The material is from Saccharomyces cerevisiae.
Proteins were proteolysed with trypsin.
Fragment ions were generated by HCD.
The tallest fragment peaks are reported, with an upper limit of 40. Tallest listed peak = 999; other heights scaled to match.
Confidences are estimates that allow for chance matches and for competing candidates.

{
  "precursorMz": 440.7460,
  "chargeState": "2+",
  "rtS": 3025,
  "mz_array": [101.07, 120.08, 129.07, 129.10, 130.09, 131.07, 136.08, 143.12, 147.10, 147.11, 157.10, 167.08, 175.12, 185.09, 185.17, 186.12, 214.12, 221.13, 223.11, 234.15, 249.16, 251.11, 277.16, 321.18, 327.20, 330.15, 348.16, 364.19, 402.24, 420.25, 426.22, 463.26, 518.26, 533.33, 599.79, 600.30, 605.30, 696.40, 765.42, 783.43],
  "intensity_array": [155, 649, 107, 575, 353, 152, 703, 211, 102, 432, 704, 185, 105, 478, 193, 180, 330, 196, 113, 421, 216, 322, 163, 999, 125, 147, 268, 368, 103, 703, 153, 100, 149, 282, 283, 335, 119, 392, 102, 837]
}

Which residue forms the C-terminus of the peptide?
Lysine (K).

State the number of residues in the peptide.
It has 8 residues.

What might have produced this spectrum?
1) PSYIVSSK	confident

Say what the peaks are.
* 147.11 = y_1
* 234.15 = y_2
* 321.18 = y_3
* 420.25 = y_4
* 533.33 = y_5
* 696.40 = y_6
* 783.43 = y_7
* 185.09 = b_2
* 348.16 = b_3
* 129.10 = y_1-H2O
* 130.09 = y_1-NH3
* 402.24 = y_4-H2O
* 765.42 = y_7-H2O
* 167.08 = b_2-H2O
* 330.15 = b_3-H2O
* 157.10 = a_2
* 223.11 = int SY-CO
* 249.16 = int YI-CO
* 251.11 = int SY
* 277.16 = int YI
* 364.19 = int SYI
* 463.26 = int SYIV
* 136.08 = imm(Y)

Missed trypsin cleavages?
No site was missed.

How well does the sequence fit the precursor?
Computed m/z 440.7424, giving +8.2 ppm error.